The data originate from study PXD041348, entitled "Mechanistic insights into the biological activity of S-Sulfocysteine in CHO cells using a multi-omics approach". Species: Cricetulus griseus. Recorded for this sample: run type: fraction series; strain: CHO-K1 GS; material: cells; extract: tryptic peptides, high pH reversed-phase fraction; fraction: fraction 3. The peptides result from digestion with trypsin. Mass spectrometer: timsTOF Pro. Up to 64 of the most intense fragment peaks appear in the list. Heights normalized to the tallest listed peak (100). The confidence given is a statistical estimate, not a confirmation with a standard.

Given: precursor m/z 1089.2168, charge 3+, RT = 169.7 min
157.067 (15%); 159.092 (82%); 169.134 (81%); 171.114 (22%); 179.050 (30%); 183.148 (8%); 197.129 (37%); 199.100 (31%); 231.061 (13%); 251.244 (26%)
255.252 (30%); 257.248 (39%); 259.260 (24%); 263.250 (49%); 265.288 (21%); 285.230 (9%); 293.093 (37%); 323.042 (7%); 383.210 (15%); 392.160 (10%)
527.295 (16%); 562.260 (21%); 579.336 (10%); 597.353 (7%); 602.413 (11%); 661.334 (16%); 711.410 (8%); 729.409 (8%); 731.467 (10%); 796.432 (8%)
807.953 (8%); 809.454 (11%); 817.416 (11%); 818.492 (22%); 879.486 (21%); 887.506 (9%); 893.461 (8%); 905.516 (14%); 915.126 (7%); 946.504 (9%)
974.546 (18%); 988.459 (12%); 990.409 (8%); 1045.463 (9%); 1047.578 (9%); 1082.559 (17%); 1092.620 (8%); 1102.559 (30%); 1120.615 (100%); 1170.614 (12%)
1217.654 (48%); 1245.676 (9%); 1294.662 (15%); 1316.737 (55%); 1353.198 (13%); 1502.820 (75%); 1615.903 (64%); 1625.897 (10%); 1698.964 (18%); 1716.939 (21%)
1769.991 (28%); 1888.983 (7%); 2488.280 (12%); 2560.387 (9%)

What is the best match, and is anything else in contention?
[+304.2071]-ILAESSSQPVWLTATDC[+57.0215]PTSGVVGLVNC[+57.0215]
Probability: 0.99

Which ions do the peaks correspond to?
b8: 1120.615
immonium W: 159.092
internal-PV-CO: 169.134
b11: 1502.820
b12: 1615.903
b10: 1316.737
b9: 1217.654
y2: 293.093
internal-PV: 197.129
y1: 179.050
y11: 1102.559
b14-H2O: 1769.991
internal-GL: 171.114
b5: 818.492
b13: 1716.939
y5: 562.260
b13-H2O: 1698.964
b7-H2O: 974.546
y6: 661.334
internal-PVW: 383.210
b6: 905.516
y10-NH3: 988.459
b21-H2O: 2488.280
y8: 817.416
b3: 602.413
b4: 731.467
y3: 392.160
b6-H2O: 887.506
a8: 1092.620

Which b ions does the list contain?
b3, b4, b5, b6, b8, b9, b10, b11, b12 and b13.